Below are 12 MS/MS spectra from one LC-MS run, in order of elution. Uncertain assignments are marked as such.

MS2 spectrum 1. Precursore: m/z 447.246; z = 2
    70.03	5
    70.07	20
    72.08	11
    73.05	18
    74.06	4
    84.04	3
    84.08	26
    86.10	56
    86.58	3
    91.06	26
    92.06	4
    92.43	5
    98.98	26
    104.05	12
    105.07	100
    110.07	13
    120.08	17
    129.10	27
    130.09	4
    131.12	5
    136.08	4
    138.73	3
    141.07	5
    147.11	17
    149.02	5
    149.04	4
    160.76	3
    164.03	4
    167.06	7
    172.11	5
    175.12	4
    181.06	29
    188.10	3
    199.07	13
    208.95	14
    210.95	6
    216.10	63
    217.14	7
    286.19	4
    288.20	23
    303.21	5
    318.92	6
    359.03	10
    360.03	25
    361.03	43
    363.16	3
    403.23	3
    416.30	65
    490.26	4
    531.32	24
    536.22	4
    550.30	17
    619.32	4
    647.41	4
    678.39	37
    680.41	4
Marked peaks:
| m/z | ion |
|---|---|
| 147.11 | y(1) |
| 303.21 | y(2) |
| 416.30 | y(3) |
| 531.32 | y(4) |
| 678.39 | y(5) |
| 216.10 | b(2) |
| 363.16 | b(3) |
| 129.10 | y(1)-H2O |
| 130.09 | y(1)-NH3 |
| 286.19 | y(2)-NH3 |
| 199.07 | b(2)-NH3 |
| 188.10 | a(2) |
| 84.04 | imm. Q-NH3 |
| 84.08 | imm. K-NH3 |
| 86.10 | imm. L/I |
| 120.08 | imm. F |
What it could be:
1. SQFDLRK: more likely than not

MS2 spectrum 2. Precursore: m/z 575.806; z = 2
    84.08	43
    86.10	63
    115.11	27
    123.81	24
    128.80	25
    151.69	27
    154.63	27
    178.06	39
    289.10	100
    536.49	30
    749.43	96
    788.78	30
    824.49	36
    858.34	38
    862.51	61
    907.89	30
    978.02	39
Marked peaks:
| m/z | ion |
|---|---|
| 749.43 | y(6) |
| 862.51 | y(7) |
| 289.10 | b(2) |
| 84.08 | imm. K-NH3 |
| 86.10 | imm. L/I |
What it could be:
1. C[Carbamidomethyl]QIYSVRPK: about even

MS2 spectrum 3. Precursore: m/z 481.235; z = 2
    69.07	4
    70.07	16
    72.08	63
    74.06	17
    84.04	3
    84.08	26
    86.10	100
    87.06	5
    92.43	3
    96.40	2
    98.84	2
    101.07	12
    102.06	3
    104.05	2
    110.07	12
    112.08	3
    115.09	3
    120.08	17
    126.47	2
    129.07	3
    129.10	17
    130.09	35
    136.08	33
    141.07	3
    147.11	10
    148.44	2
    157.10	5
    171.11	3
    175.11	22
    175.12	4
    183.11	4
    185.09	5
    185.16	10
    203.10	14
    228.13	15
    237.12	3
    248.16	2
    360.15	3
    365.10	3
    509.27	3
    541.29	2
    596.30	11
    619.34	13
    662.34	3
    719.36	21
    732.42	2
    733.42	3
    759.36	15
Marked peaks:
| m/z | ion |
|---|---|
| 147.11 | y(1) |
| 248.16 | y(2) |
| 509.27 | y(5) |
| 596.30 | y(6) |
| 759.36 | y(7) |
| 203.10 | b(2) |
| 129.10 | y(1)-H2O |
| 130.09 | y(1)-NH3 |
| 185.09 | b(2)-H2O |
| 74.06 | a(1) |
| 175.11 | a(2) |
| 84.08 | imm. K-NH3 |
| 120.08 | imm. F |
| 136.08 | imm. Y |
What it could be:
1. TTYSGGFTK: highly likely

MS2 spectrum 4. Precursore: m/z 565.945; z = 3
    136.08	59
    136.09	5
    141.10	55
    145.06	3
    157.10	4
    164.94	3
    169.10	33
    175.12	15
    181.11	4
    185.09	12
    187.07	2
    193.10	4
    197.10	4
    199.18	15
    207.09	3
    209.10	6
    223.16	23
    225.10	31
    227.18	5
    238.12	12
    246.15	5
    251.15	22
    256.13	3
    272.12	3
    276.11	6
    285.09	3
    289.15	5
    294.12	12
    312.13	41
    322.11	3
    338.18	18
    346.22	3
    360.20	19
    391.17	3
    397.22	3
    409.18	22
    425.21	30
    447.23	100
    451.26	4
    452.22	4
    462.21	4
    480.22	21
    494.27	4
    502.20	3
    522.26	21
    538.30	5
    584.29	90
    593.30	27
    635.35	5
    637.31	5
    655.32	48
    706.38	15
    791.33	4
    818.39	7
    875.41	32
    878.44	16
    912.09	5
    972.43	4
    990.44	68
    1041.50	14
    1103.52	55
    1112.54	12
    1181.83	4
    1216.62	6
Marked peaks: nothing assigned
What it could be: not identified

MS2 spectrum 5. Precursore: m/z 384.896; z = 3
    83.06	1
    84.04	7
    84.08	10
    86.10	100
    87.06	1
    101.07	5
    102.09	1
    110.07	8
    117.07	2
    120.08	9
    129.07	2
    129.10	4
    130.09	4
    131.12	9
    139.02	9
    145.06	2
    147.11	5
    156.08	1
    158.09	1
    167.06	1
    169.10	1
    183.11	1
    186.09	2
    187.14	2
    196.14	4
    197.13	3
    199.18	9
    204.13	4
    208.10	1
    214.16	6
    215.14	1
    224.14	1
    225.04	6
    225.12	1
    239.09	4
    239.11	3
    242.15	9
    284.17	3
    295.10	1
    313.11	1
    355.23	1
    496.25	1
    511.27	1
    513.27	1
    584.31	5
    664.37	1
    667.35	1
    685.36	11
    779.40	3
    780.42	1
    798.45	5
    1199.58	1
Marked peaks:
| m/z | ion |
|---|---|
| 147.11 | y(1) |
| 284.17 | y(2) |
| 513.27 | y(4) |
| 584.31 | y(5) |
| 685.36 | y(6) |
| 798.45 | y(7) |
| 242.15 | b(2) |
| 355.23 | b(3) |
| 129.10 | y(1)-H2O |
| 130.09 | y(1)-NH3 |
| 496.25 | y(4)-NH3 |
| 667.35 | y(6)-H2O |
| 224.14 | b(2)-H2O |
| 225.12 | b(2)-NH3 |
| 214.16 | a(2) |
| 187.14 | int(IT-CO) |
| 197.13 | int(IT-H2O) |
| 215.14 | int(IT) |
| 239.11 | int(TH) |
| 84.04 | imm. Q-NH3 |
| 84.08 | imm. K-NH3 |
| 86.10 | imm. L/I |
| 101.07 | imm. Q |
| 110.07 | imm. H |
What it could be:
1. IQIITAQTHK: almost certain

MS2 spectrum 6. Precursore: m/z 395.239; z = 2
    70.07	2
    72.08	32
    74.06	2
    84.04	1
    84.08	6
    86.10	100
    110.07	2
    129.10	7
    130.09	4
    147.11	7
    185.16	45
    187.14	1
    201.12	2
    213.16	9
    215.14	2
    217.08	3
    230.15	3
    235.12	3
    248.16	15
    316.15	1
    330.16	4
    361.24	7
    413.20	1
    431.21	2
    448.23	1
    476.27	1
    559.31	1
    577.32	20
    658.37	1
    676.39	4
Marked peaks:
| m/z | ion |
|---|---|
| 147.11 | y(1) |
| 248.16 | y(2) |
| 361.24 | y(3) |
| 476.27 | y(4) |
| 577.32 | y(5) |
| 676.39 | y(6) |
| 213.16 | b(2) |
| 129.10 | y(1)-H2O |
| 130.09 | y(1)-NH3 |
| 230.15 | y(2)-H2O |
| 559.31 | y(5)-H2O |
| 658.37 | y(6)-H2O |
| 185.16 | a(2) |
| 187.14 | int(LT-CO) |
| 201.12 | int(VT) |
| 215.14 | int(LT) |
| 217.08 | int(TD) |
| 316.15 | int(VTD) |
| 330.16 | int(TDL) |
| 431.21 | int(TDLT) |
| 72.08 | imm. V |
| 74.06 | imm. T |
| 84.08 | imm. K-NH3 |
| 86.10 | imm. L/I |
What it could be:
1. LVTDLTK: highly likely

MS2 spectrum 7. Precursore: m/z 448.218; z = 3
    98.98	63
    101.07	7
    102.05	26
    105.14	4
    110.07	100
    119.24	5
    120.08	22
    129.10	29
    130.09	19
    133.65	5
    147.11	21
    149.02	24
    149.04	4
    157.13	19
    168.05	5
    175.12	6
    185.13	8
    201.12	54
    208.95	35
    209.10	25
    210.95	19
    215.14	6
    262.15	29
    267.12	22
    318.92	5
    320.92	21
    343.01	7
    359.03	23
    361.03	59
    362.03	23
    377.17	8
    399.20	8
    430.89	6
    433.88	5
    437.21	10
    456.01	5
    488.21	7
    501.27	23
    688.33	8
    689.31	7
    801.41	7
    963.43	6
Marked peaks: nothing assigned
What it could be: none found

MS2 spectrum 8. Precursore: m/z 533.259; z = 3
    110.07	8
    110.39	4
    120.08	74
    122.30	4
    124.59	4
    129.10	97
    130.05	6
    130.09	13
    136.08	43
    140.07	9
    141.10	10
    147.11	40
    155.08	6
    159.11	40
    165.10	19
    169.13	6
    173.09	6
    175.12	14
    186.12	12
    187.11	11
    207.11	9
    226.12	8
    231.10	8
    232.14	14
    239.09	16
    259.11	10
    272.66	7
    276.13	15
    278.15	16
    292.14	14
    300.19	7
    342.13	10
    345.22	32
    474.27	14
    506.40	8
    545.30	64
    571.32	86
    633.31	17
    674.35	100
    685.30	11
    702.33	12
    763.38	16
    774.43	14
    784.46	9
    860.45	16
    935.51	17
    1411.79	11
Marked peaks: nothing assigned
What it could be: not identified

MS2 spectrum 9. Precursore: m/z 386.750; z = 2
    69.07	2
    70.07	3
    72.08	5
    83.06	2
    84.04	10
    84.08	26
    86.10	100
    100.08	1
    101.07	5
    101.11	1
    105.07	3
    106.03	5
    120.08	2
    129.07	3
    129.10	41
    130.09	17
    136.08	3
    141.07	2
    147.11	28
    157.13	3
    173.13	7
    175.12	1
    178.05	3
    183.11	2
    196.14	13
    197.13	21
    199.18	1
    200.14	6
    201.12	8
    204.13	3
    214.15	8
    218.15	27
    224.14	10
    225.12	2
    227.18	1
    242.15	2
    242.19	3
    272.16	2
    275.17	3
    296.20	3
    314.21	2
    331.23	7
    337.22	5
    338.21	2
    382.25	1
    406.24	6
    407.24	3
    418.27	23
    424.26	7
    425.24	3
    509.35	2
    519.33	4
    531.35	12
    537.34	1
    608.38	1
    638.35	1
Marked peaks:
| m/z | ion |
|---|---|
| 147.11 | y(1) |
| 218.15 | y(2) |
| 331.23 | y(3) |
| 418.27 | y(4) |
| 531.35 | y(5) |
| 242.15 | b(2) |
| 129.10 | y(1)-H2O |
| 130.09 | y(1)-NH3 |
| 200.14 | y(2)-H2O |
| 201.12 | y(2)-NH3 |
| 314.21 | y(3)-NH3 |
| 224.14 | b(2)-H2O |
| 225.12 | b(2)-NH3 |
| 337.22 | b(3)-H2O |
| 338.21 | b(3)-NH3 |
| 424.26 | b(4)-H2O |
| 537.34 | b(5)-H2O |
| 608.38 | b(6)-H2O |
| 101.07 | a(1) |
| 214.15 | a(2) |
| 199.18 | int(LL-CO) |
| 227.18 | int(LL) |
| 272.16 | int(SIA) |
| 84.04 | imm. Q-NH3 |
| 84.08 | imm. K-NH3 |
| 86.10 | imm. L/I |
| 101.11 | imm. K |
What it could be:
1. QLLSIAK: highly likely

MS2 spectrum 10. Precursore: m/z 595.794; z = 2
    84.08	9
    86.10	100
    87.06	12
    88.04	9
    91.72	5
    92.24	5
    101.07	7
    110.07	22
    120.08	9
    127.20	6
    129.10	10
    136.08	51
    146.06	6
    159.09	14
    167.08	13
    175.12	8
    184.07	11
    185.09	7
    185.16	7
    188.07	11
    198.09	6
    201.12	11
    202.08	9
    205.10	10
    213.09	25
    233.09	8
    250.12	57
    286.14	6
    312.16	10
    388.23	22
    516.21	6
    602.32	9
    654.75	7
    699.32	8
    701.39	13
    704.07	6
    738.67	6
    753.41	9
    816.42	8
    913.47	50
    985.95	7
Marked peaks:
| m/z | ion |
|---|---|
| 175.12 | y(1) |
| 388.23 | y(4) |
| 602.32 | y(6) |
| 701.39 | y(7) |
| 816.42 | y(8) |
| 913.47 | y(9) |
| 87.06 | a(1) |
| 250.12 | a(2) |
| 312.16 | int(PDV) |
| 88.04 | imm. D |
| 136.08 | imm. Y |
What it could be:
1. NYPDVVDGGVR: highly likely

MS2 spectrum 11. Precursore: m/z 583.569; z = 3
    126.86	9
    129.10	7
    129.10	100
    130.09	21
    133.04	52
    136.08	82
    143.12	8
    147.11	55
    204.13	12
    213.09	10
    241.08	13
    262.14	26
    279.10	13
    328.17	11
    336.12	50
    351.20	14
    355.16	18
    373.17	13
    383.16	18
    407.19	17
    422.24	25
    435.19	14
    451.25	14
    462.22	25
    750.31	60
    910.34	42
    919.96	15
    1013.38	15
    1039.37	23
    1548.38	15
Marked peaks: nothing assigned
What it could be: unidentified

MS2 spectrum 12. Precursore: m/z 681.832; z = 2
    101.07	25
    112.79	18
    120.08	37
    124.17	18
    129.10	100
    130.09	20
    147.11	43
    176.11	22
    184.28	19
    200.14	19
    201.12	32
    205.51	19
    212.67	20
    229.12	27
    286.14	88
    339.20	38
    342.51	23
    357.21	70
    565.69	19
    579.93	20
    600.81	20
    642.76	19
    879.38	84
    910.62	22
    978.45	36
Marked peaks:
| m/z | ion |
|---|---|
| 147.11 | y(1) |
| 879.38 | y(7) |
| 978.45 | y(8) |
| 229.12 | b(2) |
| 286.14 | b(3) |
| 129.10 | y(1)-H2O |
| 130.09 | y(1)-NH3 |
| 201.12 | a(2) |
What it could be:
1. IDGVVC[Carbamidomethyl]ESLENK: highly likely

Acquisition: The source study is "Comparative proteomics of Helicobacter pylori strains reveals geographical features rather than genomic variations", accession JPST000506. Experimental condition: organism: Helicobacter pylori. Digestion protease: trypsin.